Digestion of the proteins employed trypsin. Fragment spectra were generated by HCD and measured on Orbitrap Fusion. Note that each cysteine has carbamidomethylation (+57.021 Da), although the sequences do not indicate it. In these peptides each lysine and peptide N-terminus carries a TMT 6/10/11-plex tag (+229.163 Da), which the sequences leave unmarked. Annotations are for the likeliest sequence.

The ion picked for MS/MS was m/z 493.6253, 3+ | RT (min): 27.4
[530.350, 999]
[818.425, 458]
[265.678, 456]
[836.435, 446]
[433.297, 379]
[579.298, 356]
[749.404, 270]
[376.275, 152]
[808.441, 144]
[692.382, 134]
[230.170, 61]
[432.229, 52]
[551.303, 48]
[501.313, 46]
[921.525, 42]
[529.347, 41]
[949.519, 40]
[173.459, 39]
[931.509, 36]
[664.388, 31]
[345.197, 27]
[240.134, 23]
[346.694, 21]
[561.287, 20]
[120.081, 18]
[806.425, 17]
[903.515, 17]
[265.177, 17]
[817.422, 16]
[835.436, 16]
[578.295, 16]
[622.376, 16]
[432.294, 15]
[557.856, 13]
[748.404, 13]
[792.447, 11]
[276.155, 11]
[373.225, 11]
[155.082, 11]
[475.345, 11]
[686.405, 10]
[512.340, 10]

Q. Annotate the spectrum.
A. {"120.081": "imm. F", "155.082": "internal-PG", "230.170": "intact tag", "265.678": "y3^2+", "345.197": "b1", "376.275": "y1", "432.229": "b2", "433.297": "y2", "512.340": "y3-18", "530.350": "y3", "551.303": "a3", "561.287": "b3-18", "579.298": "b3", "664.388": "a4", "692.382": "b4", "749.404": "b5", "808.441": "a6", "818.425": "b6-18", "836.435": "b6", "921.525": "a7", "931.509": "b7-18", "949.519": "b7"}

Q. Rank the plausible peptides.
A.
#1 DSFLGSIPGK (99%)